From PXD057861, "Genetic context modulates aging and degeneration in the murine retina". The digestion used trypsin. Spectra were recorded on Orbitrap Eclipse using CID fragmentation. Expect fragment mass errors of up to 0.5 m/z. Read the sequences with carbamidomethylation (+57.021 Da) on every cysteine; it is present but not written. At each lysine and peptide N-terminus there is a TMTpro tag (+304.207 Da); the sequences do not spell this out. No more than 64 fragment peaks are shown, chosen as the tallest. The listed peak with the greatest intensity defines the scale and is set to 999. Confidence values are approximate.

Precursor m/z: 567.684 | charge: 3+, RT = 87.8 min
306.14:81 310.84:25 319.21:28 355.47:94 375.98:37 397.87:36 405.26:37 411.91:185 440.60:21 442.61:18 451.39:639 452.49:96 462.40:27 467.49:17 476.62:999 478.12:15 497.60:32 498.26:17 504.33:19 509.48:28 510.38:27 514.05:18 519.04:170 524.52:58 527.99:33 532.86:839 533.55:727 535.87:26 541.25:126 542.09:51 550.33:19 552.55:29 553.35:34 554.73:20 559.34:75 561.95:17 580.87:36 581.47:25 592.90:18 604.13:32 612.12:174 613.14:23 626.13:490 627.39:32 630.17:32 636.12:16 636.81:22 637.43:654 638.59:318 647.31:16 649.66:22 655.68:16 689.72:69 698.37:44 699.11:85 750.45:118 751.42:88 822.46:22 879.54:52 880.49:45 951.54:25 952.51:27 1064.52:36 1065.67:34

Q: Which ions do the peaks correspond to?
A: {"b4(2+)": 355.47, "b5(2+)": 411.91, "y1": 451.39, "y1 isotope": 452.49, "b6(2+)": 476.62, "b2": 541.25, "b2 isotope": 542.09, "y7(2+)": 580.87, "b8(2+)": 626.13, "y2": 637.43, "y2 isotope": 638.59, "y3": 750.45, "b5": 822.46, "y4": 879.54, "b6": 951.54, "b7": 1064.52}

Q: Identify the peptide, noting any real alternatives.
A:
  HVPALELWK (99%)

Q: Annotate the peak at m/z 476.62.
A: Assignment for m/z 476.62: b6(2+), i.e. the first 6 residues (HVPALE), charge 2+.

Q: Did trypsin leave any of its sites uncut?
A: Missed cleavages: none.

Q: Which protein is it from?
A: Rhodopsin kinase GRK1 (Grk1, Q9WVL4), residues 82 to 90.

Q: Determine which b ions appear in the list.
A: b2, b4, b5, b6, b7 and b8.